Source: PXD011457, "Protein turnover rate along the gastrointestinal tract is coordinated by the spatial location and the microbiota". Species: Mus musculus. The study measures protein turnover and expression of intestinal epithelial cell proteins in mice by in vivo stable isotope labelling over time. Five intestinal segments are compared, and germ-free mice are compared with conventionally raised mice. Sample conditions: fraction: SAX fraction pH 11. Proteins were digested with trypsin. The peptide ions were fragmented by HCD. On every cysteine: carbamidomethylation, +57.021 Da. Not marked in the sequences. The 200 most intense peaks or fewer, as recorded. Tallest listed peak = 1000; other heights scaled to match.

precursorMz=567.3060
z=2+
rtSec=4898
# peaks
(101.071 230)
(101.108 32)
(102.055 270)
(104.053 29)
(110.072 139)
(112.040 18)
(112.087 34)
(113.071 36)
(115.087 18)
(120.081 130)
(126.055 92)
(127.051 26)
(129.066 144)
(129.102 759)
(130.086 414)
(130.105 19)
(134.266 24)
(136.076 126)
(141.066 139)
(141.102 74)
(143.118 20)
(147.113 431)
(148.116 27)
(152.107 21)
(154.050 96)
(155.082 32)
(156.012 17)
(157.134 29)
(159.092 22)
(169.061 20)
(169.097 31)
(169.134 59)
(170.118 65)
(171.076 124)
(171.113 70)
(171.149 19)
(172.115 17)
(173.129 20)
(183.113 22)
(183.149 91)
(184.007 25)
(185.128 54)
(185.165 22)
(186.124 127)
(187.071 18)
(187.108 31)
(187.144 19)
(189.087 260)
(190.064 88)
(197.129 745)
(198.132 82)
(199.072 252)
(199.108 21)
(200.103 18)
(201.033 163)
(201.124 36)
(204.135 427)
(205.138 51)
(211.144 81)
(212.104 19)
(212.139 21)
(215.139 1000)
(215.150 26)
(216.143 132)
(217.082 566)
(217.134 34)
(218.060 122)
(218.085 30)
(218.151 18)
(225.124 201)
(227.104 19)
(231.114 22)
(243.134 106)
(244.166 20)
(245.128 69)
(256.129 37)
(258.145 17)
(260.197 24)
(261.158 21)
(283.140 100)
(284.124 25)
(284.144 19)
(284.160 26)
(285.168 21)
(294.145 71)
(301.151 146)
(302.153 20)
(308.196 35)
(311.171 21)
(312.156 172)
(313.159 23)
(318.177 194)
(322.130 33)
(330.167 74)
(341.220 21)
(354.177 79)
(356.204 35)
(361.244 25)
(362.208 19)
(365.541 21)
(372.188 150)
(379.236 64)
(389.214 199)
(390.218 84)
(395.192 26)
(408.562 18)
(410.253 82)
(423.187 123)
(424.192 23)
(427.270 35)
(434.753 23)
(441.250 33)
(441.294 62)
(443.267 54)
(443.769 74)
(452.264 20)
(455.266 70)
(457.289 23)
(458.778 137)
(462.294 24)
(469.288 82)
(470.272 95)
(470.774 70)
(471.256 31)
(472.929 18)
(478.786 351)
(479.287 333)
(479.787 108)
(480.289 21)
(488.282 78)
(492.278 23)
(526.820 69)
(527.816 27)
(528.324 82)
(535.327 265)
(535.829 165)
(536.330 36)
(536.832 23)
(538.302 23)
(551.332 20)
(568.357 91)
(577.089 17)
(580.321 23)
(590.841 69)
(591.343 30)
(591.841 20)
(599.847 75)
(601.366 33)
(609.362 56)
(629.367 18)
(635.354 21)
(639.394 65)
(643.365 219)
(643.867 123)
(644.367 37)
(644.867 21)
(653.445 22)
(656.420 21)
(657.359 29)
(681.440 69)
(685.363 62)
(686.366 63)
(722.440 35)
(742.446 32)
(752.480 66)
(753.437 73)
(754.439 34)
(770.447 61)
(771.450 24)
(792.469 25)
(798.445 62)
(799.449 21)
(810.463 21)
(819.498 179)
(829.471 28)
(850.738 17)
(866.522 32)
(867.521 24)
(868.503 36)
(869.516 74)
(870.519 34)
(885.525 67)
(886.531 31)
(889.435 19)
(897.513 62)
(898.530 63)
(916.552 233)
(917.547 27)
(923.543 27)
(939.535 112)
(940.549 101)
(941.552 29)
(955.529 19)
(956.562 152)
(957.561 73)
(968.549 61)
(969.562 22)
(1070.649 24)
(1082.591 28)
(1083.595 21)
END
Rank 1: GCPPLFTTLK
Est. probability: 0.90
Other candidates: -
PTMs: only the fixed ones
Theoretical neutral mass: 1132.5951 Da
Precursor error: +2.1 ppm
Intensity explained: 17%
Stretches of unproven order: G1-C2
Fragment ions: 129.102 y1-H2O+, 147.113 y1+, 130.086 y1-NH3+, 916.552 y8+, 819.498 y7+, 458.778 y8++, 120.081 immonium F, 218.060 b2+, 190.064 a2+, 410.253 y7++, 609.362 y5+, 722.440 y6+, 101.108 immonium K, 148.116 y1+ iso1, 361.244 y3+, 260.197 y2+, 462.294 y4+, 130.105 y1-H2O+ iso1